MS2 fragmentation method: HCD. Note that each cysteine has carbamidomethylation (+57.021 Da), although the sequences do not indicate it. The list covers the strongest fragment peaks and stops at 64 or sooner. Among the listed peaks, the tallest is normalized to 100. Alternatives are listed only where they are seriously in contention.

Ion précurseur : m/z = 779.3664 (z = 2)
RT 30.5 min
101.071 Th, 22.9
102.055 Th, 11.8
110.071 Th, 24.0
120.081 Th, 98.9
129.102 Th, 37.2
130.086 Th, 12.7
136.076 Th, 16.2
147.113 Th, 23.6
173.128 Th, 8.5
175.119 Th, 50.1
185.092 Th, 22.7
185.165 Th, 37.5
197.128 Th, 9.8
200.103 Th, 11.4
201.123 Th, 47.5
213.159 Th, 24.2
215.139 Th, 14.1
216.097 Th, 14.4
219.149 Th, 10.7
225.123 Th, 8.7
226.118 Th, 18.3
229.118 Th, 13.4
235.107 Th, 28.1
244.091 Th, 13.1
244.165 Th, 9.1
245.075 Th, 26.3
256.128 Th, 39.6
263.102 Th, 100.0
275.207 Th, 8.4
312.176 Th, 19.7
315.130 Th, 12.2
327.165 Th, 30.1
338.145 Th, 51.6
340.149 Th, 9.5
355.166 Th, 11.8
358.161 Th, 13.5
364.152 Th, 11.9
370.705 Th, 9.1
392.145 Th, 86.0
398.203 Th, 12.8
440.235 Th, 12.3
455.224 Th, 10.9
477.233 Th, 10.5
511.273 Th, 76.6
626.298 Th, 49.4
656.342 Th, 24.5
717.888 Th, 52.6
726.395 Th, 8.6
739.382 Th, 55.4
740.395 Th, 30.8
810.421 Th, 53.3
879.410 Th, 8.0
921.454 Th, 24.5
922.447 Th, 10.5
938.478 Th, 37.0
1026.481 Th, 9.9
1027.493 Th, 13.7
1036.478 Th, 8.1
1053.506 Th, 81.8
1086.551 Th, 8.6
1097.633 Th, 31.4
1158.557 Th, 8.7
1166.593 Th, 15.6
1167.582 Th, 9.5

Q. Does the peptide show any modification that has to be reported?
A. No, none to report.

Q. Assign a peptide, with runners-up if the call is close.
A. FDEIDQALDAQHR, probability 99%

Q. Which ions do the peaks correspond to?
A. {"101.071": "immonium Q", "102.055": "immonium E", "110.071": "immonium H", "120.081": "immonium F", "175.119": "y1", "200.103": "internal QA", "201.123": "internal ID-CO", "216.097": "internal DQ-CO", "229.118": "internal ID", "235.107": "a2", "244.091": "internal DQ", "245.075": "internal DE", "263.102": "b2", "312.176": "y2", "315.130": "internal DQA", "340.149": "internal DEI-H2O", "358.161": "internal DEI", "364.152": "a3", "392.145": "b3", "440.235": "y3", "511.273": "y4", "626.298": "y5", "739.382": "y6", "810.421": "y7", "921.454": "y8-NH3", "938.478": "y8", "1036.478": "y9-NH3", "1053.506": "y9", "1166.593": "y10"}

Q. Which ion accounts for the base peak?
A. The peak at m/z 263.102 belongs to b2, i.e. the first 2 residues (FD), charge 1+.

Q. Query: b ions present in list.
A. b2 and b3.

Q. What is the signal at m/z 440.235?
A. The peak at m/z 440.235 is assigned to y3, which represents the last 3 residues (QHR), charge 1+.

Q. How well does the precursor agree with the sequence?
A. By calculation the m/z is 779.3682, which means an error of -2.4 ppm.